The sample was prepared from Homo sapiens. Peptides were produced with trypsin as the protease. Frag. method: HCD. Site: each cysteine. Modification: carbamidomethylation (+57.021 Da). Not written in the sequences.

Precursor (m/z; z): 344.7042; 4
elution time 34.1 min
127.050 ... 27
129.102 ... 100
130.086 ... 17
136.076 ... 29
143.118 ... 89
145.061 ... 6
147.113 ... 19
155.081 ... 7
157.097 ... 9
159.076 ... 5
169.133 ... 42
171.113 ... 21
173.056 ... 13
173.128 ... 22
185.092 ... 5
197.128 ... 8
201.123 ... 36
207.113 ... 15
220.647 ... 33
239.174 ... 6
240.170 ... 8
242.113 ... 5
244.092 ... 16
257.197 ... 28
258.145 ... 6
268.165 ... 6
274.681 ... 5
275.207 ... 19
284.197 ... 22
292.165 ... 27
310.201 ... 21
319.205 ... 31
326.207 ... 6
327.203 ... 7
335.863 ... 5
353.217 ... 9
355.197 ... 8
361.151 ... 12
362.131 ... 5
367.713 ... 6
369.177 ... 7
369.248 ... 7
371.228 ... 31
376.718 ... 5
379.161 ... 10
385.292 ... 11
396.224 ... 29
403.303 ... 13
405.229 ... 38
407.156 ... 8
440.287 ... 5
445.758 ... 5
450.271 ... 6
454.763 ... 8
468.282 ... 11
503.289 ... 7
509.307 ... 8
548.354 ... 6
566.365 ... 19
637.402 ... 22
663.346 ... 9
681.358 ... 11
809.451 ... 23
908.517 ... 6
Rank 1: GIISPVGDAYKKK
Posterior probability: 0.99
Molecular formula: C63H106N16O18
Calculated mass: 1374.7871 Da
Mass error: +0.4 ppm
Matched intensity: 79%
Bond coverage: 11 of 12
Species: Homo sapiens
Measured neutral mass: 1374.788 Da
Residues the ladder does not order: G1-I2
Fragment assignments:
127.050 ... 27 "?"
129.102 ... 100 "y1-H2O"
130.086 ... 17 "y1-NH3"
136.076 ... 29 "Y immonium"
143.118 ... 89 "a2"
145.061 ... 6 "int(GD-CO)"
147.113 ... 19 "y1"
155.081 ... 7 "?"
157.097 ... 9 "int(VG)"
159.076 ... 5 "?"
169.133 ... 42 "int(PV-CO)"
171.113 ... 21 "b2"
173.056 ... 13 "int(GD)"
173.128 ... 22 "int(IS-CO)"
185.092 ... 5 "int(SP)"
197.128 ... 8 "int(PV)"
201.123 ... 36 "int(IS)"
207.113 ... 15 "?"
220.647 ... 33 "?"
239.174 ... 6 "?"
240.170 ... 8 "?"
242.113 ... 5 "?"
244.092 ... 16 "int(GDA)"
257.197 ... 28 "y2-H2O"
258.145 ... 6 "?"
268.165 ... 6 "?"
274.681 ... 5 "?"
275.207 ... 19 "y2"
284.197 ... 22 "b3"
292.165 ... 27 "int(YK)"
310.201 ... 21 "?"
319.205 ... 31 "y5²⁺"
326.207 ... 6 "?"
327.203 ... 7 "?"
335.863 ... 5 "y9³⁺"
353.217 ... 9 "b4-H2O"
355.197 ... 8 "?"
361.151 ... 12 "?"
362.131 ... 5 "?"
367.713 ... 6 "y6-H2O²⁺"
369.177 ... 7 "int(PVGD)"
369.248 ... 7 "?"
371.228 ... 31 "b4"
376.718 ... 5 "y6²⁺"
379.161 ... 10 "?"
385.292 ... 11 "y3-H2O"
396.224 ... 29 "y7-H2O²⁺"
403.303 ... 13 "y3"
405.229 ... 38 "y7²⁺"
407.156 ... 8 "int(GDAY)"
440.287 ... 5 "a5"
445.758 ... 5 "y8-H2O²⁺"
450.271 ... 6 "b5-H2O"
454.763 ... 8 "y8²⁺"
468.282 ... 11 "b5"
503.289 ... 7 "y9²⁺"
509.307 ... 8 "?"
548.354 ... 6 "y4-H2O"
566.365 ... 19 "y4"
637.402 ... 22 "y5"
663.346 ... 9 "?"
681.358 ... 11 "?"
809.451 ... 23 "y7"
908.517 ... 6 "y8"